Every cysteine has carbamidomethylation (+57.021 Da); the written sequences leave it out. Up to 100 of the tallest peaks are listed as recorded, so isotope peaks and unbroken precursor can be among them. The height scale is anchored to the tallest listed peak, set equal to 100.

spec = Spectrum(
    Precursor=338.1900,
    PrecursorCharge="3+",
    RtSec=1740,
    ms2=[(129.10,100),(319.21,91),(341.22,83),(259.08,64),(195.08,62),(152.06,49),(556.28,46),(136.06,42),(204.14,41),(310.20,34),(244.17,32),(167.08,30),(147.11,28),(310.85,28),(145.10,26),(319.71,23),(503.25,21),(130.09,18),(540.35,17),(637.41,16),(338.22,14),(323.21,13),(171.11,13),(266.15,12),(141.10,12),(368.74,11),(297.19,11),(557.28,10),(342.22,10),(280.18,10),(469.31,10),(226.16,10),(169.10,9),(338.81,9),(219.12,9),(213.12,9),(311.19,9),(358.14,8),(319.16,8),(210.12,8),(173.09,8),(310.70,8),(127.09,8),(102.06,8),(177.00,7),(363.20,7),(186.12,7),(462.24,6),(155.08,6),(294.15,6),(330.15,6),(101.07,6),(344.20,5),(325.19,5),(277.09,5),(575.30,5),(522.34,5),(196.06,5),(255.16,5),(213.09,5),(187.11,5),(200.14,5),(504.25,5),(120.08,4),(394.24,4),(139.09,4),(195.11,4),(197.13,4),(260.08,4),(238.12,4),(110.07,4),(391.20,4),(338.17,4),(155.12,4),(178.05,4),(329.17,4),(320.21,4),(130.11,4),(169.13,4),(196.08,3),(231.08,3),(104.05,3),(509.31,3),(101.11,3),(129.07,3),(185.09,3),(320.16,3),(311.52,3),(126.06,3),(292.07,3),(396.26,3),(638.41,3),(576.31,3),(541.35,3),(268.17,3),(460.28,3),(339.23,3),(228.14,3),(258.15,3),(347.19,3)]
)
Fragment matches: 101.11: imm(K); 102.06: a1; 104.05: imm(M); 129.10: y1-H2O; 130.09: y1-NH3; 130.11: y1-H2O iso1; 147.11: y1; 171.11: y3++; 213.09: b2-CH4SO; 226.16: y2-H2O; 244.17: y2; 259.08: b2-H2O; 260.08: b2-H2O iso1; 268.17: int VPA; 277.09: b2; 297.19: int PAK; 319.21: y6++; 319.71: y6++ iso1; 320.21: y6++ iso2; 323.21: y3-H2O; 341.22: y3; 342.22: y3 iso1; 358.14: b3-H2O; 368.74: y7++; 394.24: int PAKP; 396.26: int VPAK; 469.31: y4; 540.35: y5; 541.35: y5 iso1; 637.41: y6; 638.41: y6 iso1
Peptide call: EM[Oxidation]VPAKPPK
Confidence in the match: 99%
Other candidates: none
Formula: C45H77N11O13S | Calculated mass: 1011.5423 Da | Share of listed intensity explained: 46% | Cleavages seen: 7 of 8 | Protein match: 2-hydroxyacyl-CoA lyase 2 (ILVBL, A1L0T0) | Precursor neutral mass: 1011.548 Da | Stretches of unproven order: E1-M2

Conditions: Organism: Homo sapiens. The sample: method: Q Exactive, LC-MS/MS. Protein digestion was performed with trypsin. The fragmentation method was HCD.